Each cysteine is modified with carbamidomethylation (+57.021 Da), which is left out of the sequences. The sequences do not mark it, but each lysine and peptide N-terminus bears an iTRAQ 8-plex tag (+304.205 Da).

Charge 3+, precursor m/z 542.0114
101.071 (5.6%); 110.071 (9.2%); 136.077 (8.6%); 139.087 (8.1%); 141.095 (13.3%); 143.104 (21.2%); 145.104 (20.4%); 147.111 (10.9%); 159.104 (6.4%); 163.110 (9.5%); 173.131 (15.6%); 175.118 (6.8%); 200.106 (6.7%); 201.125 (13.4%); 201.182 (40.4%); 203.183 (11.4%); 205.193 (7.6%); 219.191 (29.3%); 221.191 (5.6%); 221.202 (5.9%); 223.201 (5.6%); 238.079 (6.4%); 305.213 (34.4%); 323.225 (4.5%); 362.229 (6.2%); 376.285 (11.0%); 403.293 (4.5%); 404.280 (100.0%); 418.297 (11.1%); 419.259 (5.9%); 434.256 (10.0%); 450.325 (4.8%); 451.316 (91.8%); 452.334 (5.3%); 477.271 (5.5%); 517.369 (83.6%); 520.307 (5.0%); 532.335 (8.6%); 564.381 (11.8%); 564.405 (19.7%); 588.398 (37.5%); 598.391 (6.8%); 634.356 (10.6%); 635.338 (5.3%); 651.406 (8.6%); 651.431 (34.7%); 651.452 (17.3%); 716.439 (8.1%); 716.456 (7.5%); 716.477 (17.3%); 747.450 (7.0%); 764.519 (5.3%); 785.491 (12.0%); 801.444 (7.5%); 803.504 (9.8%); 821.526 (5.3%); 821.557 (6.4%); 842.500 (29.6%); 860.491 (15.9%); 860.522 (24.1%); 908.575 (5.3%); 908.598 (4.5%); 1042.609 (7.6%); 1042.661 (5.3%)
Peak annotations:
101.071  imm Q
201.125  internal LS
305.213  cleaved tag
376.285  a1
404.280  b1
451.316  y1
517.369  b2
564.405  y2
588.398  b3
651.431  y3
716.456  b4
764.519  y4
785.491  b5-H2O
803.504  b5
821.526  y5
842.500  b6-H2O
860.522  b6
908.575  y6
1042.609  b8-H2O
Peptide matches:
1) VLAQSGLSLK	99%
Calculated mass: 1623.0181 Da; Bonds covered: 9 of 9; Residues the ladder does not order: none

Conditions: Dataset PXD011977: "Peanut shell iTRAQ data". The sample was sourced from Arachis hypogaea. The sample: run type: fraction series; material: shell; extract: high-pH reversed-phase peptide fraction; itraq channels: mixed treatment conditions. The protease here was trypsin. Instrument of acquisition: TripleTOF 5600.